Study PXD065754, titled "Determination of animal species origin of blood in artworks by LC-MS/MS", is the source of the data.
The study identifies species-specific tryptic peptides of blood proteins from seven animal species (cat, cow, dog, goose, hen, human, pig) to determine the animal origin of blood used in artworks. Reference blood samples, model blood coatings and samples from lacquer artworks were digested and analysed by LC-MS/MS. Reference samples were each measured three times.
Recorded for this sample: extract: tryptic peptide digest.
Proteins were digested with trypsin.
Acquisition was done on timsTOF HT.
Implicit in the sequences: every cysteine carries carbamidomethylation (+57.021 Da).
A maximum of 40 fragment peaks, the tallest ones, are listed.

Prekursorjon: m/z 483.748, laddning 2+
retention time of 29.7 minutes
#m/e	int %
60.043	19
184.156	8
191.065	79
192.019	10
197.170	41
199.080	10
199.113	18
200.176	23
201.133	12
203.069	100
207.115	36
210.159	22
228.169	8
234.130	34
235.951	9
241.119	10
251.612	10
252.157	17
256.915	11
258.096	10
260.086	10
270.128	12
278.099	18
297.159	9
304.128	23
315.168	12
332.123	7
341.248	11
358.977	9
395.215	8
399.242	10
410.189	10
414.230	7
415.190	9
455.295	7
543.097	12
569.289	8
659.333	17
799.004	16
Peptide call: KVLNSFSDG - 98%
Mods: none | Explained intensity: 29% | Bond coverage: 5 of 8 | Measured neutral mass: 965.481 Da
Identified fragments: 60.04 imm. S; 191.07 y2; 200.18 a2; 210.16 b2-H2O; 228.17 b2; 260.09 y3-H2O; 278.10 y3; 341.25 b3; 414.23 internal VLNS; 455.30 b4